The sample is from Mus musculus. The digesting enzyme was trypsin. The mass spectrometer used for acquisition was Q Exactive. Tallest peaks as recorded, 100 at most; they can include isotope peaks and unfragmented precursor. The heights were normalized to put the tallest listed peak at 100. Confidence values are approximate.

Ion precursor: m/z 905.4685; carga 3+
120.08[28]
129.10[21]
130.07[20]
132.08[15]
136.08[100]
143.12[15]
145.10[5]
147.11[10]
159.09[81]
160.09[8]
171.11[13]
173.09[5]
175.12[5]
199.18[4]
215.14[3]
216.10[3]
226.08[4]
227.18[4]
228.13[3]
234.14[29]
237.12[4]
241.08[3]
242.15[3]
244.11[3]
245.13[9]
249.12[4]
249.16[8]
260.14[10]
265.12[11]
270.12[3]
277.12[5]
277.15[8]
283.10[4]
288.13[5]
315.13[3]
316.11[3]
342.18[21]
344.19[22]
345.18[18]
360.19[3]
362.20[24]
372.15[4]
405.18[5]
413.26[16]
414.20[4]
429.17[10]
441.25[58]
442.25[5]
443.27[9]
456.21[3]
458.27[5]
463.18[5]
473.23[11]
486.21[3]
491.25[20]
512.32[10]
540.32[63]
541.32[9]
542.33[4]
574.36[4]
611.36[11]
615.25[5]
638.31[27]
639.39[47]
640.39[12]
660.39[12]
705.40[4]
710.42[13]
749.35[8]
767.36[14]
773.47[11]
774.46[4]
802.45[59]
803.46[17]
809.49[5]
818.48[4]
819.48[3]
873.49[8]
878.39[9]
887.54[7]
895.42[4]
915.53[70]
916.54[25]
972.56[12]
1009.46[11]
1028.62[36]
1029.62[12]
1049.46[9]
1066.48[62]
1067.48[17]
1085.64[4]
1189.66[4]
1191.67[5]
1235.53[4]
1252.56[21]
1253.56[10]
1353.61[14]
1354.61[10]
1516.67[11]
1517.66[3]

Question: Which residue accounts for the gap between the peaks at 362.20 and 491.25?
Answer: The two peaks differ by 129.05; this matches glutamate (E), residue mass 129.04.

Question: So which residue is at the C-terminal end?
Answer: It is lysine (K).

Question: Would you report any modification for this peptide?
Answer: The answer is no.

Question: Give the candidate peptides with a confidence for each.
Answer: {"VAPPFVVVYLIYTWGNQEFEQSK": "99%"}

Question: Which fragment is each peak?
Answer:
120.08,immonium F
129.10,y1-H2O
136.08,immonium Y
143.12,a2
147.11,y1
159.09,immonium W
160.09,immonium W+i
171.11,b2
173.09,y3-NH3^2
199.18,int(LI-CO)
216.10,int(QS)
227.18,int(LI)
234.14,y2
237.12,y4-H2O^2
244.11,int(WG)
245.13,int(PF)
249.12,int(EF-CO)
249.16,int(YL-CO)
260.14,int(TW-CO)
265.12,int(YT)
270.12,int(TW-H2O)
277.12,int(EF)
277.15,int(YL)
288.13,int(TW)
342.18,int(PPF)
344.19,y3-H2O
345.18,y3-NH3
362.20,y3
372.15,int(NQE)
405.18,int(QEF)
429.17,int(GNQE)
441.25,int(PPFV)
442.25,int(PPFV)+i
443.27,int(PFVV)
473.23,y4-H2O
486.21,int(WGNQ)
491.25,y4
540.32,int(PPFVV)
541.32,int(PPFVV)+i
542.33,int(PFVVV)
611.36,b6
638.31,y5
639.39,int(PPFVVV)
640.39,int(PPFVVV)+i
705.40,int(PFVVVY)
710.42,b7
767.36,y6
809.49,b8
878.39,y7-NH3
895.42,y7
972.56,b9
1009.46,y8
1049.46,y9-NH3
1066.48,y9
1067.48,y9+i
1085.64,b10
1235.53,y10-NH3
1252.56,y10
1253.56,y10+i
1353.61,y11
1354.61,y11+i
1516.67,y12
1517.66,y12+i

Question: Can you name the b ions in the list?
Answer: b2, b6, b7, b8, b9 and b10.

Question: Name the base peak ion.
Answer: The peak at m/z 136.08 comes from immonium Y, that is, the immonium ion of tyrosine.

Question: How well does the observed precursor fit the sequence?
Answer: The calculated m/z comes out at 905.4670, for an error of +1.6 ppm.

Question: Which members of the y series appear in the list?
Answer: y1, y2, y3, y4, y5, y6, y7, y8, y9, y10, y11 and y12.